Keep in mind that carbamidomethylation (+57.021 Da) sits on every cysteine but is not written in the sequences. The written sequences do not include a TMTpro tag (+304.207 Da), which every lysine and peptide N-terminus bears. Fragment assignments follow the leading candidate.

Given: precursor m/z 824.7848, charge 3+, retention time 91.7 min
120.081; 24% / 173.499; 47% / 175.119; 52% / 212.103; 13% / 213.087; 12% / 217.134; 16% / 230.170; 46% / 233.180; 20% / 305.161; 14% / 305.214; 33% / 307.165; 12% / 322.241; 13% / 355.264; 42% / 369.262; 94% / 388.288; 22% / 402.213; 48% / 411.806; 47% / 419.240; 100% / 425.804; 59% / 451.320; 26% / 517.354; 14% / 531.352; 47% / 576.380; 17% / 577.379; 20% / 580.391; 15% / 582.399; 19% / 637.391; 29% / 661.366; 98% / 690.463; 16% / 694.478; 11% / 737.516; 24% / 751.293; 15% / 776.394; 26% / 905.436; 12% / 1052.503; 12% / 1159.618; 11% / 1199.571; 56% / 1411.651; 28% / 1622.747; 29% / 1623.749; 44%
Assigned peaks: {"y(1)+": 175.119, "y(3)+": 419.240, "y(5)+": 661.366, "y(6)+": 776.394, "y(7)+": 905.436, "y(8)+": 1052.503, "y(9)+": 1199.571, "y(11)+": 1411.651, "y(13)+": 1622.747, "b(1)+": 737.516, "b(1)++": 369.262, "b(2)++": 425.804, "b(4)++": 531.352, "b(6)++": 637.391, "y(2)-NH3+": 305.161, "y(3)-NH3+": 402.213, "int PN": 212.103, "int PD": 213.087, "int PDFFED": 751.293, "Imm-F": 120.081, "whole tag": 305.214, "y(13)+ isotope": 1623.749}
Proposed sequence: KIPNPDFFEDLEPFR
Match probability: 99%
Calculated monoisotopic mass: 2471.3346 Da
Mass error: -0.8 ppm
Intensity explained: 68%
Backbone bonds with an ion: 10 of 14
Precursor neutral mass: 2471.333 Da

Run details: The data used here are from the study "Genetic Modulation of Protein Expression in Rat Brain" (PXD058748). Taxon: Rattus norvegicus. Experimental condition: material: whole brain. The peptides come from proteins digested with trypsin. Mass spectrometer: Orbitrap Fusion. Fragmentation method: HCD.